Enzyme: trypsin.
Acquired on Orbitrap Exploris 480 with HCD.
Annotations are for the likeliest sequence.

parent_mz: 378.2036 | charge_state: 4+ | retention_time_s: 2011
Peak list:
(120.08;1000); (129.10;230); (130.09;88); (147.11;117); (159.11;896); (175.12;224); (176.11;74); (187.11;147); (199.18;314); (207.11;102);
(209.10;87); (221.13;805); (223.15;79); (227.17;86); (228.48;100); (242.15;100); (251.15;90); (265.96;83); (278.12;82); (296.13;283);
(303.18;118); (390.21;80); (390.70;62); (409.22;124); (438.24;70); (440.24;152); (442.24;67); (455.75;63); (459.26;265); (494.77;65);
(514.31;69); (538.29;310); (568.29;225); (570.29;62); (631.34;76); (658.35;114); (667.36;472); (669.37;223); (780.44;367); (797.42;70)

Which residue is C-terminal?
Arginine, i.e. R.

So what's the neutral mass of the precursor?
1508.785 Da [(m/z − 1.00728) × 4].

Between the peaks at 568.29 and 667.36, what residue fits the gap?
That is a gap of 99.07, so it matches valine (V) (residue mass 99.07).

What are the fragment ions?
y1 +R	175.12
y2 +Q	303.18
y3 +H	440.24
y4 +Q	568.29
y5 +V	667.36
y6 +L	780.44
y7++ +H	459.26
y8++ +A	494.77
y9++ +S	538.29
y11++ +SV	631.34
a2	221.13
int. SV-CO	159.11
int. SV	187.11
int. AH	209.10
int. HL-CO	223.15
int. HL	251.15
int. SAH-H2O	278.12
int. SAH	296.13
int. SAHL	409.22
imm. F	120.08

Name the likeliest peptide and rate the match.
{"TFSVSAHLVQHQR": "confident, 99%"}

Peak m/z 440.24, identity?
It is y3 at m/z 440.24: the last 3 residues (HQR), charge 1+.

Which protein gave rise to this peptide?
Zinc finger protein 189 (ZNF189, O75820), residues 464 to 476.